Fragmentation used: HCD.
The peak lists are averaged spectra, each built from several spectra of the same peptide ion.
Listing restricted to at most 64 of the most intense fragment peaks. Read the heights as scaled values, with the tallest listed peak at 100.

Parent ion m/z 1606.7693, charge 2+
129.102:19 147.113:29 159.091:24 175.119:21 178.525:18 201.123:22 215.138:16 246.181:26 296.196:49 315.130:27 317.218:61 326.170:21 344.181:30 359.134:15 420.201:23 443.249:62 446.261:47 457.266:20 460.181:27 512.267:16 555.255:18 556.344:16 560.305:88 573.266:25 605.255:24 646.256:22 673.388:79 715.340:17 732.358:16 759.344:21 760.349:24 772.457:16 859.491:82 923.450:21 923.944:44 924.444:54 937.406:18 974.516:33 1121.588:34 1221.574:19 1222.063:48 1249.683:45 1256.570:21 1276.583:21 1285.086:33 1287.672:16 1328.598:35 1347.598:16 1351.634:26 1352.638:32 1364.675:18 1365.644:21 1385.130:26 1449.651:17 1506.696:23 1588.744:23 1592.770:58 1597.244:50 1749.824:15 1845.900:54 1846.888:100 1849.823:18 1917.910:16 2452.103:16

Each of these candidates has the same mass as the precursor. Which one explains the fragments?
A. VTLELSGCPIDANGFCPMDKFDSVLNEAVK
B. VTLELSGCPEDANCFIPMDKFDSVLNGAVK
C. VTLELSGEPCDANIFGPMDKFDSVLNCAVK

A, namely VTLELSGCPIDANGFCPMDKFDSVLNEAVK.

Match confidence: 0.99
Labelled peaks:
y5 560.305
y8 859.491
y6 673.388
b4 443.249
y3 317.218
b3-H2O 296.196
y4 446.261
y11 1249.683
y10 1121.588
y9 974.516
b14-H2O 1352.638
int(TLE) 344.181
y1 147.113
int(NEA) 315.130
y2 246.181
y28++ 1506.696
b2 201.123
y24-H2O++ 1276.583
int(PID) 326.170
int(TLEL) 457.266
y1-H2O 129.102
int(TL) 215.138
y7 772.457